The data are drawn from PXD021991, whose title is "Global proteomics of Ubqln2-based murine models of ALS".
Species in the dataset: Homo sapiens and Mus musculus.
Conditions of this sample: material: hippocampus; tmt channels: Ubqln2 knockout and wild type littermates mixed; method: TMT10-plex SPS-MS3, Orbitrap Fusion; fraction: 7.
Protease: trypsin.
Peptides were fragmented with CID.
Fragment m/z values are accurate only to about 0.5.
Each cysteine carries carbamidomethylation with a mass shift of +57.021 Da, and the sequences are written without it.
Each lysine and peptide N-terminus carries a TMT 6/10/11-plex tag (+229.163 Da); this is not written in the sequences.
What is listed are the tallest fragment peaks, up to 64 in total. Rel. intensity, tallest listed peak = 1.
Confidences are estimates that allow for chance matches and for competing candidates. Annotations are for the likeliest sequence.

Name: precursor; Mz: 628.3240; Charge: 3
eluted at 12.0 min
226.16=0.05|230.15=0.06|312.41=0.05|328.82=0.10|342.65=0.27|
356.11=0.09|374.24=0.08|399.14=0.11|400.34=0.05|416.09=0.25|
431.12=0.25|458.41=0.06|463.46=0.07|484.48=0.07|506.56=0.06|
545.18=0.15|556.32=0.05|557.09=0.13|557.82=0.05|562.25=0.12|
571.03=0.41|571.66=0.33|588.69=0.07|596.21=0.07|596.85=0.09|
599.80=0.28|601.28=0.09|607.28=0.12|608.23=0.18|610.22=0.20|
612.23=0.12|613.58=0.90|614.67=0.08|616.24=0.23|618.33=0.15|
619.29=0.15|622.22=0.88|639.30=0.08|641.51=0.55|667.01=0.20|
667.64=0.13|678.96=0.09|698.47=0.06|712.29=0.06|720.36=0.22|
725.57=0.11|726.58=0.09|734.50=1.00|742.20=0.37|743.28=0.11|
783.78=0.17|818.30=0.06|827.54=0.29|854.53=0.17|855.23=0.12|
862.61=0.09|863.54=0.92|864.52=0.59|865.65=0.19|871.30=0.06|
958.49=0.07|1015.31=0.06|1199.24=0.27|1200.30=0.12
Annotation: 342.65 -> b5^2 | 356.11 -> b2-H2O | 374.24 -> b2 | 399.14 -> y4-NH3 | 416.09 -> y4 | 431.12 -> b3 | 463.46 -> b8^2 | 506.56 -> b9^2 | 562.25 -> b10-H2O^2 | 571.03 -> b10^2 | 641.51 -> y6 | 734.50 -> b13^2 | 742.20 -> y7 | 743.28 -> y7 isotope | 783.78 -> y16^2 | 855.23 -> b16^2 | 871.30 -> y8 | 958.49 -> y9 | 1015.31 -> y10
Peptide candidates:
1. SGGPRPSGSETPQPSGR (prob. 0.99)
Modified residues: only the fixed ones
Elemental formula: C74[13C]4H128N25[15N]O28
Theoretical neutral mass: 1881.9496 Da
Mass error: +0.3 ppm
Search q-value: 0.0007
Source protein: Kinase (Itpkb, B2RXC2)
Species: Mus musculus
Neutral mass: 1881.950 Da